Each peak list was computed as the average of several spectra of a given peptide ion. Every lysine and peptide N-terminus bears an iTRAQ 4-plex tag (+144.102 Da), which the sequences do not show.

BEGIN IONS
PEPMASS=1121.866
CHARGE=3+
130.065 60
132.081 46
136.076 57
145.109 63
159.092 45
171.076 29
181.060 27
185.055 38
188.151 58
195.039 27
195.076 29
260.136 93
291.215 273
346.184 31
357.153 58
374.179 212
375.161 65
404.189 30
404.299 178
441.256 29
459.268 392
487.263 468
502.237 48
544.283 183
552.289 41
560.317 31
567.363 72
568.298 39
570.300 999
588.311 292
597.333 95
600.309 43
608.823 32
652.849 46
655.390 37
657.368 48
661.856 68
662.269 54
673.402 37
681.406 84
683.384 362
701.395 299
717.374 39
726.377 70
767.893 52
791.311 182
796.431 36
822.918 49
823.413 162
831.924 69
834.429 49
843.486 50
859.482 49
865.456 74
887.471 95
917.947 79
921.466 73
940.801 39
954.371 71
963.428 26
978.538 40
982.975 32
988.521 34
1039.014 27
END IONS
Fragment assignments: 834.429 [y6]; 921.466 [y7 +S]; 597.333 [y8²⁺ +K]; 661.856 [y9²⁺ +E]; 726.377 [y10²⁺ +E]; 260.136 [b1 +D]; 374.179 [b2 +N]; 487.263 [b3 +L]; 588.311 [b4 +T]; 701.395 [b5 +L]; 887.471 [b6 +W]; 988.521 [b7 +T]; 652.849 [y9-H2O²⁺]; 717.374 [y10-H2O²⁺]; 767.893 [y11-H3PO4²⁺]; 831.924 [y12-H3PO4²⁺]; 917.947 [y14-H3PO4²⁺]; 357.153 [b2-NH3]; 570.300 [b4-H2O]; 683.384 [b5-H2O]; 346.184 [a2]; 459.268 [a3]; 560.317 [a4]; 673.402 [a5]; 859.482 [a6]; 375.161 [WTS internal]; 159.092 [immonium W]; 145.109 [whole tag]
Peptide: DNLTLWTSDLQGDQT(ph)EEKSKDEGLE
Match probability: 0.75
Other possibilities: DNLTLWTSDLQGDQTEEKS(ph)KDEGLE (confidence 0.15); DNLTLWTS(ph)DLQGDQTEEKSKDEGLE (confidence 0.10)

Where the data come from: Derived from Plasmodium falciparum. Fragmented by HCD.